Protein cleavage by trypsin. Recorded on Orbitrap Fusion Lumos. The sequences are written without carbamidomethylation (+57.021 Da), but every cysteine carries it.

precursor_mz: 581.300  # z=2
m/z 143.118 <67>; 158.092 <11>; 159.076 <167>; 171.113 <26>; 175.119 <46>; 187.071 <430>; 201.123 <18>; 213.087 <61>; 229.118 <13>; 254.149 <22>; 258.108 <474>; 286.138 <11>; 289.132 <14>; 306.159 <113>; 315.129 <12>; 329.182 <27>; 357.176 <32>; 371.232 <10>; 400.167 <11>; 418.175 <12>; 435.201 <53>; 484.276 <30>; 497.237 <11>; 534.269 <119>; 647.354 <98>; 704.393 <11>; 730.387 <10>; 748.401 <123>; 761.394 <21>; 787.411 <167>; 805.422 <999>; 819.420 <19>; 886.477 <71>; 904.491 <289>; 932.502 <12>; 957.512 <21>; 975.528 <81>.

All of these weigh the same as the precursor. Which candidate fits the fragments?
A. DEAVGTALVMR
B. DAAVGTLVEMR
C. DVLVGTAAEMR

Answer: B, DAAVGTLVEMR. b and y ions with a match: 2 for A, 12 for B and 4 for C.

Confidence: near certain, 99%
Fragment annotation:
| m/z | ion |
|---|---|
| 805.422 | y7 |
| 258.108 | b3 |
| 187.071 | b2 |
| 904.491 | y8 |
| 787.411 | y7-H2O |
| 159.076 | a2 |
| 748.401 | y6 |
| 534.269 | y4 |
| 306.159 | y2 |
| 647.354 | y5 |
| 975.528 | y9 |
| 886.477 | y8-H2O |
| 143.118 | internal AV-CO |
| 435.201 | y3 |
| 175.119 | y1 |
| 357.176 | b4 |
| 329.182 | a4 |
| 171.113 | internal AV |
| 957.512 | y9-H2O |
| 201.123 | internal VE-CO |
| 289.132 | y2-NH3 |
| 229.118 | internal VE |
| 418.175 | y3-NH3 |
| 497.237 | b6-H2O |
| 158.092 | y1-NH3 |
| 730.387 | y6-H2O |